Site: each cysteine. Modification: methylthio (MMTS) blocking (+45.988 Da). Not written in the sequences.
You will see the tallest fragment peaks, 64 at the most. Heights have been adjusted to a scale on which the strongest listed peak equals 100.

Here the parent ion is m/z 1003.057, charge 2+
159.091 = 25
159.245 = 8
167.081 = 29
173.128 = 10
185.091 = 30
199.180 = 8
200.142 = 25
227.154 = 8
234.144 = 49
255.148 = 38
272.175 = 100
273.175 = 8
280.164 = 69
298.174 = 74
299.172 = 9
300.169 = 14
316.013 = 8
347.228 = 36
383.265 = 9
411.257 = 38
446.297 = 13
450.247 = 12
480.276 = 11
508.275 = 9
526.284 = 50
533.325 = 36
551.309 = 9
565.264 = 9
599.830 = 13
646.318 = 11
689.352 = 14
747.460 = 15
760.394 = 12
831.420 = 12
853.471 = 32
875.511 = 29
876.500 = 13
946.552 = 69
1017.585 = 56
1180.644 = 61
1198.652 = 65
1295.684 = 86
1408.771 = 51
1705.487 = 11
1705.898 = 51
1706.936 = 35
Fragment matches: 272.175 [a2]; 1295.684 [y12]; 298.174 [internal LPS]; 280.164 [internal LPS-H2O]; 946.552 [y9]; 1180.644 [y11]; 1017.585 [y10]; 1408.771 [y13]; 526.284 [internal PSLLD]; 234.144 [y2]; 411.257 [internal LPSL]; 347.228 [y3]; 533.325 [y5]; 853.471 [y16++]; 185.091 [internal PS]; 875.511 [y8]; 167.081 [internal PS-H2O]; 159.091 [immonium W]; 747.460 [y7]; 689.352 [internal PSLLDY]; 300.169 [b2]; 446.297 [y4]
Likeliest peptide: WLPSLLDYAAQTLSVISK - 0.99
Molecular formula: C94H149N21O27
Cleavages seen: 12 of 17
Protein's organism: Saccharomyces cerevisiae
Neutral mass: 2004.099 Da
Order not fixed by the main ion series: W1-L2, P3-L5, T12-L13, S17-K18

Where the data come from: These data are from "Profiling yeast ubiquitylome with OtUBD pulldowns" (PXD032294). This sample is of Saccharomyces cerevisiae origin. Conditions of this sample: material: whole cell lysate, affinity pulldown eluate; medium: YPD; time: mid-exponential phase. The protein sample was treated with trypsin for digestion. Mass spectrometer: Q Exactive.